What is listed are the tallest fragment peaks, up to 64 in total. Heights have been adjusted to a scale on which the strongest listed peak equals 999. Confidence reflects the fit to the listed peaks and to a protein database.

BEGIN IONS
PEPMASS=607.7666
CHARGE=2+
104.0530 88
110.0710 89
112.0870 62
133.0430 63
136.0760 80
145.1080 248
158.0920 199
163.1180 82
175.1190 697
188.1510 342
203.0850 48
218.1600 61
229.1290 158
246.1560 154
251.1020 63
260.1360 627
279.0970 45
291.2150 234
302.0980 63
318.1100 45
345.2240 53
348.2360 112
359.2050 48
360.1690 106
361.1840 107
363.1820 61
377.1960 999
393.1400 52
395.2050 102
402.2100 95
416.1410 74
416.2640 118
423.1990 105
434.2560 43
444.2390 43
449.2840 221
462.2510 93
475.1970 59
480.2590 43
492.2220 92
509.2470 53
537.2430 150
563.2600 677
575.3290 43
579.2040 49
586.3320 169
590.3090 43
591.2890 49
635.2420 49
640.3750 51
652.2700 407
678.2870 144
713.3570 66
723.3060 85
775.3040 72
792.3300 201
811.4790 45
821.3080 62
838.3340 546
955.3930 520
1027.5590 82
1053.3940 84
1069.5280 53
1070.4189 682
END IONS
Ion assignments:
175.1190,y1
246.1560,y2
377.1960,y3
492.2220,y4
563.2600,y5
678.2870,y6
792.3300,y7
955.3930,y8
260.1360,b1
423.1990,b2
537.2430,b3
652.2700,b4
723.3060,b5
838.3340,b6
158.0920,y1-NH3
229.1290,y2-NH3
360.1690,y3-NH3
475.1970,y4-NH3
775.3040,y7-NH3
635.2420,b4-NH3
821.3080,b6-NH3
395.2050,a2
509.2470,a3
203.0850,internal MA
302.0980,internal DAD
318.1100,internal ADM
393.1400,internal YND
416.1410,internal NDAD
104.0530,immonium M
112.0870,immonium R-NH3
136.0760,immonium Y
145.1080,whole tag
First choice: (+144.10)-DYNDADMAR
Conf.: very strong
Formula: C46[13C]3H75N14[15N]O19S; Theoretical neutral mass: 1213.5155 Da; Precursor mass error: +2.6 ppm; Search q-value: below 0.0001; Protein match: LRP chaperone MESD (Mesd, Q9ERE7); Protein positions: 48-56; Measured neutral mass: 1213.519 Da

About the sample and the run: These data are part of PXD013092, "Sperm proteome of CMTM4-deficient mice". Biological source: Mus musculus. Experimental condition: material: sperm; itraq mix: Cmtm4 knockout and wild type. Digest: trypsin. The instrument used was Q Exactive.